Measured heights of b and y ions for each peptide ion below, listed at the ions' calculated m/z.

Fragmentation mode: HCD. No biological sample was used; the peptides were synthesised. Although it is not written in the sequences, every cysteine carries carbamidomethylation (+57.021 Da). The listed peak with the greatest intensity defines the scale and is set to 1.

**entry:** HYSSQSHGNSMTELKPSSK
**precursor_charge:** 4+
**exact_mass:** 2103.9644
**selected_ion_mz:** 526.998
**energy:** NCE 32
mz;Abund;Ion
147.113;0.175;y1
234.145;0.101;y2
273.666;0.049;y5(2+)
301.130;0.247;b2
302.130;0.060;b5(2+)
321.177;0.088;y3
330.208;0.098;y6(2+)
414.175;0.110;b7(2+)
418.230;1.000;y4
442.686;0.082;b8(2+)
472.570;0.042;y13(3+)
499.707;0.152;b9(2+)
543.223;0.552;b10(2+)
546.325;0.261;y5
554.289;0.049;y10(2+)
563.255;0.049;b15(3+)
602.288;0.134;y17(3+)
608.744;0.111;b11(2+)
639.822;0.185;y12(2+)
656.642;0.108;y18(3+)
659.267;0.202;b12(2+)
690.284;0.080;b6
723.789;0.325;b13(2+)
788.451;0.132;y7
889.499;0.156;y8

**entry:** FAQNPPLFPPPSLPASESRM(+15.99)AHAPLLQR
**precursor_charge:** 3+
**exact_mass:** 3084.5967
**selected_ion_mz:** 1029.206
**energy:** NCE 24
mz;Abund;Ion
175.119;0.026;y1
347.171;0.096;b3
461.214;0.204;b4
558.267;0.085;b5
768.404;0.065;b7
840.436;0.030;y15(2+)
915.472;0.283;b8
1012.525;0.038;b9
1037.547;0.072;y19(2+)
1086.073;1.000;y20(2+)
1159.607;0.114;y21(2+)
1208.668;0.054;y10
1264.676;0.133;y23(2+)
1313.202;0.154;y24(2+)
1370.224;0.035;y25(2+)

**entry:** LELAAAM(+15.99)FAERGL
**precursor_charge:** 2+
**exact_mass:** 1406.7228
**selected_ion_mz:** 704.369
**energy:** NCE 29
mz;Abund;Ion
132.102;0.013;y1
189.123;0.015;y2
243.134;1.000;b2
345.224;0.123;y3
356.218;0.403;b3
420.208;0.029;y7(2+)
427.255;0.135;b4
455.726;0.049;y8(2+)
474.267;0.120;y4
491.245;0.043;y9(2+)
498.292;0.072;b5
526.763;0.043;y10(2+)
545.304;0.199;y5
569.329;0.026;b6
583.305;0.155;y11(2+)
638.821;0.030;b12(2+)
647.827;0.015;y12(2+)
692.373;0.310;y6
716.365;0.028;b7
839.408;0.308;y7
863.433;0.015;b8
910.445;0.563;y8
981.482;0.643;y9
1052.519;0.474;y10
1165.603;0.277;y11
1276.635;0.033;b12
1294.646;0.034;y12

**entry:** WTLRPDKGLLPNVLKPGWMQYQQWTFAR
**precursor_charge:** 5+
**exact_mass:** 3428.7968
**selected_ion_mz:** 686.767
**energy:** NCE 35
mz;Abund;Ion
175.119;0.291;y1
246.156;0.161;y2
247.640;0.025;y4(2+)
288.134;0.107;b2
340.679;0.024;y5(2+)
393.224;0.455;y3
394.233;0.091;b10(3+)
464.598;0.025;b12(3+)
477.761;0.016;b8(2+)
494.272;1.000;y4
534.303;0.098;b9(2+)
535.315;0.019;b14(3+)
550.270;0.023;y8(2+)
557.319;0.117;b4
590.846;0.237;b10(2+)
629.372;0.016;b17(3+)
639.372;0.047;b11(2+)
680.349;0.799;y16(3+)
680.352;0.799;y5
691.398;0.092;b18(3+)
696.393;0.107;b12(2+)
735.078;0.060;b19(3+)
745.928;0.125;b13(2+)
769.399;0.124;b6
777.765;0.109;b20(3+)
802.470;0.123;b14(2+)
808.410;0.510;y6
832.119;0.050;b21(3+)
866.517;0.078;b15(2+)
897.494;0.047;b7
917.492;0.024;b23(3+)
936.469;0.124;y7
954.516;0.024;b8
1036.594;0.023;b18(2+)
1067.600;0.080;b9
1099.532;0.086;y8
1166.143;0.020;b20(2+)
1180.684;0.258;b10
1247.675;0.023;b21(2+)

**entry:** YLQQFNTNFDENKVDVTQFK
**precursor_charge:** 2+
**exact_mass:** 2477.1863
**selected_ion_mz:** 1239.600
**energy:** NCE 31
mz;Abund;Ion
147.113;0.123;y1
277.155;0.376;b2
294.181;0.604;y2
405.213;0.786;b3
422.240;0.562;y3
523.287;1.000;y4
533.272;0.431;b4
622.356;0.569;y5
680.340;0.329;b5
737.383;0.823;y6
794.383;0.154;b6
836.451;0.410;y7
973.468;0.187;y16(2+)
1028.984;0.332;b17(2+)
1037.497;0.137;y17(2+)
1078.589;0.243;y9
1093.013;0.405;b18(2+)
1101.527;0.202;y18(2+)
1156.542;0.096;b9
1207.632;0.421;y10
1322.659;0.385;y11
1469.727;0.269;y12
1583.770;0.264;y13
1684.818;0.236;y14
1798.861;0.222;y15

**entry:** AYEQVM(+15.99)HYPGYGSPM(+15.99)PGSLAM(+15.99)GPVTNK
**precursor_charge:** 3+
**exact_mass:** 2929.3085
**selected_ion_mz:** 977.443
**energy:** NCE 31
mz;Abund;Ion
147.113;0.069;y1
235.108;0.156;b2
261.156;0.127;y2
362.203;0.250;y3
364.150;0.057;b3
461.272;0.018;y4
492.209;0.074;b4
519.721;0.013;b8(2+)
558.325;0.124;y5
591.277;0.073;b5
594.308;0.458;y12(2+)
596.758;0.035;b10(2+)
615.346;0.276;y6
667.826;0.028;y13(2+)
678.290;0.027;b11(2+)
716.352;0.305;y14(2+)
738.313;0.053;b6
750.317;0.044;b13(2+)
759.868;0.024;y15(2+)
762.381;0.171;y7
798.843;0.030;b14(2+)
833.419;0.233;y8
875.372;0.195;b7
946.503;0.132;y9
946.948;0.050;y19(2+)
1033.535;0.113;y10
1038.435;0.562;b8
1090.556;0.097;y11
1187.609;1.000;y12
1192.509;0.085;b10
1334.644;0.033;y13
1355.573;0.113;b11
1412.594;0.067;b12
1431.697;0.096;y14
1499.626;0.177;b13
1743.714;0.030;b15

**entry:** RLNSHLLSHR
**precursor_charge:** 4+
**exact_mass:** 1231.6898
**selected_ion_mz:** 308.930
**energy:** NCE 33
mz;Abund;Ion
156.593;0.106;y2(2+)
175.119;1.000;y1
270.192;0.203;b2
304.667;0.121;b5(2+)
312.178;0.223;y2
384.235;0.157;b3
399.210;0.382;y3
471.267;0.167;b4
512.294;0.300;y4
608.326;0.169;b5
625.378;0.181;y5

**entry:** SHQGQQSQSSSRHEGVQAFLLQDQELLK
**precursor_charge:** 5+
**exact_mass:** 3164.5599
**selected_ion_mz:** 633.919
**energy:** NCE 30
mz;Abund;Ion
147.113;0.083;y1
225.098;0.098;b2
260.197;0.042;y2
353.157;0.023;b3
373.281;0.030;y3
377.167;0.015;b7(2+)
437.237;0.038;y7(2+)
493.779;0.046;y8(2+)
502.324;0.032;y4
538.237;0.011;b5
541.240;0.025;b15(3+)
574.263;0.042;b16(3+)
616.949;0.441;b17(3+)
640.628;1.000;b18(3+)
689.651;0.347;b19(3+)
718.325;0.056;b13(2+)
727.346;0.116;b20(3+)
745.409;0.241;y6
762.401;0.018;y20(3+)
782.846;0.022;b14(2+)
860.891;0.067;b16(2+)
873.468;0.270;y7
924.920;0.024;b17(2+)
960.439;0.122;b18(2+)
986.552;0.081;y8
1033.973;0.105;b19(2+)
1090.515;0.032;b20(2+)
1099.636;0.018;y9

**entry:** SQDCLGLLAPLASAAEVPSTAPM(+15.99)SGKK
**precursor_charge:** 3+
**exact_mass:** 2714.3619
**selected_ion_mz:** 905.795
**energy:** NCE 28
mz;Abund;Ion
147.113;0.014;y1
216.098;0.299;b2
275.208;0.009;y2
331.125;0.226;b3
332.229;0.011;y3
419.261;0.014;y4
491.155;0.166;b4
510.263;0.254;y10(2+)
559.797;0.048;y11(2+)
604.240;0.135;b5
659.837;0.011;y13(2+)
661.261;0.069;b6
663.349;0.204;y6
734.387;0.056;y7
738.872;0.024;y15(2+)
774.345;0.143;b7
835.434;0.048;y8
879.459;0.531;y18(2+)
887.429;0.130;b8
914.977;0.456;y19(2+)
922.466;0.050;y9
958.466;0.151;b9
971.519;0.349;y20(2+)
1019.519;1.000;y10
1028.061;0.115;y21(2+)
1056.572;0.462;y22(2+)
1113.114;0.100;y23(2+)
1118.587;0.130;y11
1168.603;0.016;b11
1193.129;0.047;y24(2+)
1239.640;0.017;b12
1247.630;0.094;y12
1250.643;0.098;y25(2+)
1318.667;0.103;y13
1326.672;0.011;b13
1389.704;0.047;y14
1476.736;0.074;y15
1547.773;0.029;y16
1597.789;0.015;b16
1757.910;0.061;y18

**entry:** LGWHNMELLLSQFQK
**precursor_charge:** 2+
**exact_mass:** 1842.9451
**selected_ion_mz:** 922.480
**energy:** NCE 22
mz;Abund;Ion
275.171;0.103;y2
422.240;0.160;y3
494.251;0.631;b4
550.298;0.208;y4
608.294;0.544;b5
637.330;1.000;y5
739.334;0.186;b6
744.387;0.993;y12(2+)
750.414;0.583;y6
837.427;0.626;y13(2+)
849.427;0.367;b14(2+)
863.499;0.393;y7
865.938;0.205;y14(2+)
868.377;0.389;b7
976.583;0.394;y8
981.461;0.357;b8
1094.545;0.458;b9
1105.625;0.313;y9
1207.629;0.636;b10
1236.666;0.355;y10
1294.661;0.136;b11
1350.709;0.569;y11

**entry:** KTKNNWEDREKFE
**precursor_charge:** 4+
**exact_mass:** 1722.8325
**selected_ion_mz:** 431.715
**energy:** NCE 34
mz;Abund;Ion
148.060;1.000;y1
179.626;0.017;b3(2+)
230.150;0.347;b2
236.648;0.010;b4(2+)
295.129;0.635;y2
354.687;0.253;y5(2+)
358.245;0.040;b3
412.201;0.587;y6(2+)
434.546;0.069;b10(3+)
472.288;0.033;b4
476.722;0.841;y7(2+)
498.904;0.223;y11(3+)
532.586;0.605;y12(3+)
552.266;0.151;y4
569.762;0.488;y8(2+)
586.331;0.025;b5
626.783;0.186;y9(2+)
651.315;0.156;b10(2+)
683.805;0.430;y10(2+)
708.367;0.057;y5
715.363;0.039;b11(2+)
747.852;0.055;y11(2+)
823.394;0.119;y6
952.437;0.136;y7
1138.516;0.042;y8